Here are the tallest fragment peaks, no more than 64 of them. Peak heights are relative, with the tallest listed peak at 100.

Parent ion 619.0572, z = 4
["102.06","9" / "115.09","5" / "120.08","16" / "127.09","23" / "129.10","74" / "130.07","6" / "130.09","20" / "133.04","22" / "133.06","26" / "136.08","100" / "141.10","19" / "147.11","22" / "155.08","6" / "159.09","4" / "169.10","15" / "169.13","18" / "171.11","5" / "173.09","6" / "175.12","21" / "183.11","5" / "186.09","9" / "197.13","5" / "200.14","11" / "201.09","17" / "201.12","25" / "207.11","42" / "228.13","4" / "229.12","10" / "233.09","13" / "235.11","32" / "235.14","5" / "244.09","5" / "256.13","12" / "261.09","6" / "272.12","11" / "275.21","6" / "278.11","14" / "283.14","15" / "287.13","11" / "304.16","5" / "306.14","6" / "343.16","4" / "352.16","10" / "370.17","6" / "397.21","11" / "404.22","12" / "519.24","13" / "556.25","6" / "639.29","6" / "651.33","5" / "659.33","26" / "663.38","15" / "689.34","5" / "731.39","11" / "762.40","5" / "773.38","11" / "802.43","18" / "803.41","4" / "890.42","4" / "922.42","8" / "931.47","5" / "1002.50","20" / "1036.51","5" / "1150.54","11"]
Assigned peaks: 129.10 (y1-H2O), 133.04 (Imm-C(cam)), 147.11 (y1), 130.09 (y1-NH3), 663.38 (b6-H2O), 773.38 (y13²⁺), 1150.54 (y9), 102.06 (a1), 275.21 (y2), 244.09 (b2), 762.40 (y6), 689.34 (y11²⁺)
Match: ENLKPVC(cam)SPANLDLC(cam)DDEKKK (very likely, 90%)
Mods: carbamidomethylation on C7 and carbamidomethylation on C15; Calculated mass: 2472.1989 Da; Explained intensity: 23%; From protein: Thioredoxin domain-containing protein (PTTT1_LOCUS926, A0A8J9T430); Measured neutral mass: 2472.200 Da; Stretches of unproven order: E1-N2, L3-S8, P9-A10, N11-L12, D13-C15, D16-K19

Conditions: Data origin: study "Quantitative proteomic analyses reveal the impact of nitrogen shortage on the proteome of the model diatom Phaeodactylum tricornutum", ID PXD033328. Organism(s): Phaeodactylum tricornutum. The study provides a reference proteome of the model diatom Phaeodactylum tricornutum under nitrogen shortage. Cells were grown for 7 days in triplicate flasks in nitrogen-rich (10N10P) or nitrate-free (00N10P) artificial seawater medium, and proteomes were compared by label-free quantitative proteomics. Recorded for this sample: strain: Pt1 CCMP2561; material: cells; time: 7 days. Proteins were digested with trypsin. Measured on Q Exactive HF (HCD).